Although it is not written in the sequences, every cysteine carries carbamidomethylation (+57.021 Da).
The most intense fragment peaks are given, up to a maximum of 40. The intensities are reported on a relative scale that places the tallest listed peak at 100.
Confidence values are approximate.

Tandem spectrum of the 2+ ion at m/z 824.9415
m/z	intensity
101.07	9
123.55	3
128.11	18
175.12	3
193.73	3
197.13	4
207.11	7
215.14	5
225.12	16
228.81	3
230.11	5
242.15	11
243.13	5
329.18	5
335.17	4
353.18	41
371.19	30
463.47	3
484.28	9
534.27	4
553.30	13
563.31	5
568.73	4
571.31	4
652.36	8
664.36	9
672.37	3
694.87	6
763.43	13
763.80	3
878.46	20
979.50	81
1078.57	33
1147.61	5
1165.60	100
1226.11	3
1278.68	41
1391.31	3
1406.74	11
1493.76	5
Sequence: (ac)-LSQLSVTDVTTSSLR
Certainty: secure
Alternative assignments: none
Modifications: acetylation on the N-terminus; Formula: C69H121N19O27; Calculated monoisotopic mass: 1647.8679 Da; Error: +0.3 ppm; Share of listed intensity explained: 89%; Bond coverage: 11 of 14; Order not shown by the fragments: T11-L14
Ions assigned:
- 175.12: y1
- 563.31: y5
- 664.36: y6
- 763.43: y7
- 878.46: y8
- 979.50: y9
- 1078.57: y10
- 1165.60: y11
- 1278.68: y12
- 1406.74: y13
- 1493.76: y14
- 243.13: b2
- 371.19: b3
- 484.28: b4
- 571.31: b5
- 694.87: y13-18^2+
- 225.12: b2-18
- 353.18: b3-18
- 553.30: b5-18
- 652.36: b6-18
- 128.11: a1
- 215.14: a2
- 242.15: internal-QL
- 329.18: internal-SQL
- 101.07: imm. Q

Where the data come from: The biological source of the sample is Homo sapiens. Protease used: trypsin. Fragmentation by HCD.